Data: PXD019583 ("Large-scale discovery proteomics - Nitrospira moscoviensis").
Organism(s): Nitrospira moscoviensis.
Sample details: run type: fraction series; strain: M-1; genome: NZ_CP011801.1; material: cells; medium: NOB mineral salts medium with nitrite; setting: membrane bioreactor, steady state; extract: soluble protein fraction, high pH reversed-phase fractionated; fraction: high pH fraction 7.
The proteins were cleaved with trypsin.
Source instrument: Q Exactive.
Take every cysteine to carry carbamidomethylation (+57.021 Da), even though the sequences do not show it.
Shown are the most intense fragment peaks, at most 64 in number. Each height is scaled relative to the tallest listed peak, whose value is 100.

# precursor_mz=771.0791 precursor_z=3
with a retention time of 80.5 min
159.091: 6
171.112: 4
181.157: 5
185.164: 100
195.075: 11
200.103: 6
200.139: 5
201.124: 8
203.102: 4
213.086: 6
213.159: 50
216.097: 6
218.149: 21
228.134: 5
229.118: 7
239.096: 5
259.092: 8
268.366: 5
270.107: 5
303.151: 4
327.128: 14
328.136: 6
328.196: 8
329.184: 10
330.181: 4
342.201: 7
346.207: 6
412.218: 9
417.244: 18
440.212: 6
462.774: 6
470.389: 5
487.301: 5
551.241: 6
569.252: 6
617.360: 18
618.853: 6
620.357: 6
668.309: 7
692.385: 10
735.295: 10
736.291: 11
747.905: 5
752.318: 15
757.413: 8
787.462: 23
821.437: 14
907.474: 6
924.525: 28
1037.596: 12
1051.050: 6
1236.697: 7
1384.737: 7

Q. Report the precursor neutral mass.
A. With 1.00728 as the proton mass, (m/z − 1.00728) × 3 = 2310.215 Da.

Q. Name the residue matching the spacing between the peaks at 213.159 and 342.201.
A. The peaks are 129.042 apart, matching glutamate (E) with residue mass 129.043.

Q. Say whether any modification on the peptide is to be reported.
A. No reportable modification.

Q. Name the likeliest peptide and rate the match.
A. LVETGGLEEFAQLHGITVAQAK (prob. 99%)

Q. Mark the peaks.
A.
171.112: int GL
185.164: a2
200.103: int AQ
200.139: y2-H2O
201.124: y2-NH3
213.159: b2
216.097: int TGG
218.149: y2
228.134: int GGL
229.118: int VE
259.092: int EE
328.196: y3-H2O
329.184: y3-NH3
342.201: b3
346.207: y3
417.244: y4
617.360: y6
618.853: y12^2
692.385: y13^2
747.905: y14-H2O^2
787.462: y8
821.437: y15^2
924.525: y9
1037.596: y10
1236.697: y12